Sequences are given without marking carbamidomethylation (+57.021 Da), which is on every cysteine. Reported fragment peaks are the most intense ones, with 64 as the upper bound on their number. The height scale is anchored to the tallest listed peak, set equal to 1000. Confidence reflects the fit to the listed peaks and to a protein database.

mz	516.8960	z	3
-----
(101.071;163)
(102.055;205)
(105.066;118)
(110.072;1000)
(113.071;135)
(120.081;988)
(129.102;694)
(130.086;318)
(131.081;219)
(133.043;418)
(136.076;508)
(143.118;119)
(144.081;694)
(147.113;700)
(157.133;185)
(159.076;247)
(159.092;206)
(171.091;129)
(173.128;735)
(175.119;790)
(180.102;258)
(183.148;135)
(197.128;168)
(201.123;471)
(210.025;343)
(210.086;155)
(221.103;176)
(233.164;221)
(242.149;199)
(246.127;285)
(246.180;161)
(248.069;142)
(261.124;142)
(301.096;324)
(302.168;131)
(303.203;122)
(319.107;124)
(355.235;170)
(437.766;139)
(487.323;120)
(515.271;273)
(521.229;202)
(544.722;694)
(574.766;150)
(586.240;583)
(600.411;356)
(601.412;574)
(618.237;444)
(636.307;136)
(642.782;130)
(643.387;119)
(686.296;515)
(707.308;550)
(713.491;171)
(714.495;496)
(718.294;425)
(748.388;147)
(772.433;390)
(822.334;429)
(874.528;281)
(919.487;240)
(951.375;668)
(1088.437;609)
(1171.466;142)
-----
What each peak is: 110.072: imm H | 175.119: y1 | 173.128: a2 | 544.722: y7(2+) | 951.375: y6 | 1088.437: y7 | 586.240: y8-64(2+) | 707.308: y4 | 686.296: y10-64(2+) | 201.123: b2 | 618.237: y8(2+) | 822.334: y5 | 718.294: y10(2+) | 133.043: imm C(cam) | 159.092: imm W | 102.055: imm E | 521.229: y3 | 1171.466: y8-64
Putative IDs:
1) ISIM[Oxidation]HEDWCWR, high
Modified residues: oxidation on M4; Chemical formula: C68H97N19O19S2; Calculated monoisotopic mass: 1547.6650 Da; Precursor error: +0.8 ppm; Share of listed intensity explained: 43%; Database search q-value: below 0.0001; Taxon: Mus musculus

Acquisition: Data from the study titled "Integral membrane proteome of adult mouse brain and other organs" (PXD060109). Sampled organism(s): Mus musculus. Sample details: genotype: wild type; material: spleen; extract: integral membrane fraction (carbonate-extracted); time: adult. The peptides come from proteins digested with trypsin.